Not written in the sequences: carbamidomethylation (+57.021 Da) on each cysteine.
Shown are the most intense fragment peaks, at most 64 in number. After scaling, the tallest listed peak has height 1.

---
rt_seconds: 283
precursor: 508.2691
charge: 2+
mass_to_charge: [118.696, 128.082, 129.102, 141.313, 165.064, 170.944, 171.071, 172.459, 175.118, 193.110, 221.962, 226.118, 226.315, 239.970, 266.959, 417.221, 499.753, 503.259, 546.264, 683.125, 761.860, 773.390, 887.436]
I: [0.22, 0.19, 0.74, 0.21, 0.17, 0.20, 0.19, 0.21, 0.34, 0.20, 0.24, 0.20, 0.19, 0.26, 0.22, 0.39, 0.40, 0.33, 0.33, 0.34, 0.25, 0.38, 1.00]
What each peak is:
mz,ion
887.436,y8
499.753,p-NH3 2+
417.221,y4
773.390,y7
175.118,y1
546.264,y5
226.118,b2-NH3
Candidate peptides:
* KNNLEAGNR: 0.99
Modifications: none
Formula: C40H70N16O15
Theoretical neutral mass: 1014.5207 Da
Source protein: Kinesin motor domain-containing protein (AXG93_4413s1040, A0A176W369)
Taxon: Marchantia polymorpha
Neutral mass: 1014.524 Da
Order not fixed by the main ion series: N3-L4, A6-N8

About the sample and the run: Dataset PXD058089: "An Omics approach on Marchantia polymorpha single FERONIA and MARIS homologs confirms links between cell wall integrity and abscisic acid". The sample originates from Marchantia polymorpha. Sample details: run type: fraction series; material: thallus with rhizoids; pooled conditions: Tak-1, Tak-2, Mpfer-1, Mpmri-1; extract: strong cation exchange fractionation; fraction: SCX fraction 8. The proteins were cleaved with trypsin. Acquired on Q Exactive Plus with HCD.